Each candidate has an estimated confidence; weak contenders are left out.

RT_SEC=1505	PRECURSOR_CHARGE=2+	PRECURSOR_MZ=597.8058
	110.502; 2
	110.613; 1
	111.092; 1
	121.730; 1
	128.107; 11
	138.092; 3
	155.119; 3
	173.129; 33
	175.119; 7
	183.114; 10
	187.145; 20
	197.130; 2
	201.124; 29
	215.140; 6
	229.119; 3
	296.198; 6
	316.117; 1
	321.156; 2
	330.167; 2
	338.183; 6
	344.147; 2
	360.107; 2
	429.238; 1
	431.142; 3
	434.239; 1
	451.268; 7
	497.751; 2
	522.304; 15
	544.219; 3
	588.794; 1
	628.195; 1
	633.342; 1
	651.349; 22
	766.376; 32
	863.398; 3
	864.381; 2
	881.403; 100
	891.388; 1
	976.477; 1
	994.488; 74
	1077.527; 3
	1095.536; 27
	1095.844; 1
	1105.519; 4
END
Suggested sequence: VTIDDEALYR
Confidence: 99%
Alternatives: -
Mods: none | Calculated mass: 1193.5928 Da | Precursor error: +3.5 ppm | Intensity explained: 93% | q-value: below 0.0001 | Protein: Succinate--CoA ligase [ADP-forming] subunit beta (sucC, A0A1M6BK30) | Location: 204-213 | Observed mass: 1193.597 Da | Residues the ladder does not order: none
Peak assignments:
a2+: 173.129
y1+: 175.119
b2-H2O+: 183.114
int(TI-CO): 187.145
int(TI-H2O): 197.130
b2+: 201.124
int(TI): 215.140
int(ID): 229.119
b3-H2O+: 296.198
int(DEA): 316.117
y2-NH3+: 321.156
int(TID): 330.167
y2+: 338.183
int(IDD): 344.147
int(DDE): 360.107
b4+: 429.238
int(DDEA): 431.142
y3-NH3+: 434.239
y3+: 451.268
y8++: 497.751
y4+: 522.304
y5-H2O+: 633.342
y5+: 651.349
y6+: 766.376
y7-H2O+: 863.398
y7-NH3+: 864.381
y7+: 881.403
y8-H2O+: 976.477
y8+: 994.488
y9-H2O+: 1077.527
y9+: 1095.536

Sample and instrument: Derived from Desulfofundulus sp. TPOSR. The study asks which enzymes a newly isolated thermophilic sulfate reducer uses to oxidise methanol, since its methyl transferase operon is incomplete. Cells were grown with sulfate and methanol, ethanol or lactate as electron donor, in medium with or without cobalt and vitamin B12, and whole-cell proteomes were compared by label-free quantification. Experimental condition: strain: TPOSR (DSM 110707); genome: GCF_011393055.1; material: cells; treatment: lactate (20 mM) as electron donor; time: mid-exponential phase. Cleaved with trypsin. Mass spectrometer Orbitrap Exploris 480, fragmentation HCD.